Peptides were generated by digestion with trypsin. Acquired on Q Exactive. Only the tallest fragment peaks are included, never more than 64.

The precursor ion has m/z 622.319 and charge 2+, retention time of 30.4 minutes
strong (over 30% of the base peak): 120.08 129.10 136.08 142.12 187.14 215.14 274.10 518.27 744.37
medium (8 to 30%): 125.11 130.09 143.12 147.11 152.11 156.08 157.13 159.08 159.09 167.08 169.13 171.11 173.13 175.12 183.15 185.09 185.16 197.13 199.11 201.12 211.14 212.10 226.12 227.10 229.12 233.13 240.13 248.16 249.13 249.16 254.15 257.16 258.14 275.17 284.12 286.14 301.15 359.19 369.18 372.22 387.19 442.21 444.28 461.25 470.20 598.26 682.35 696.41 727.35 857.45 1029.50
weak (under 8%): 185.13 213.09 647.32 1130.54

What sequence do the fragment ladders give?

Neutral precursor mass: 1242.623 Da, from m/z 622.319 at charge 2+.

Series: y; read from: C-terminus; start: water plus a proton (19.018):
y1 147.11: +128.09 = K
y2 275.17: +128.06 = Q
y3 461.25: +186.08 = W
y4 518.27: +57.02 = G
y5 647.32: +129.05 = E
y6 744.37: +97.05 = P
y7 857.45: +113.08 = L/I
y9 1029.50: +172.05 = possibly D + G
y10 1130.54: +101.04 = T
End of the y ladder to MH+: 113.09 = L/I

We read the b series from the N-terminus, starting from a proton (1.007):
b2 215.14: +214.13 = possibly L/I + T
b4 387.19: +172.05 = possibly D + G

Sequence with mass gaps: LT[gap 172.05]LPEGWQK. Mass does not tell L from I, so L stands for either.

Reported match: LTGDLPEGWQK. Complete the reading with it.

The gap of 172.05 is GD, calculated 172.048.
The peptide's calculated mass is 1242.624 Da.

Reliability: near certain, 99%
Ions assigned: 129.10 is y1-H2O, 130.09 is y1-NH3, 147.11 is y1, 159.09 is immonium W, 187.14 is a2, 197.13 is b2-H2O, 215.14 is b2, 254.15 is b3-H2O, 257.16 is y2-H2O, 258.14 is y2-NH3, 274.10 is int(TGD), 275.17 is y2, 284.12 is int(PEG), 286.14 is int(GDL), 359.19 is a4, 369.18 is b4-H2O, 387.19 is b4, 461.25 is y3, 470.20 is int(PEGW), 518.27 is y4, 598.26 is int(PEGWQ), 647.32 is y5, 727.35 is y6-NH3, 744.37 is y6, 857.45 is y7, 1029.50 is y9, 1130.54 is y10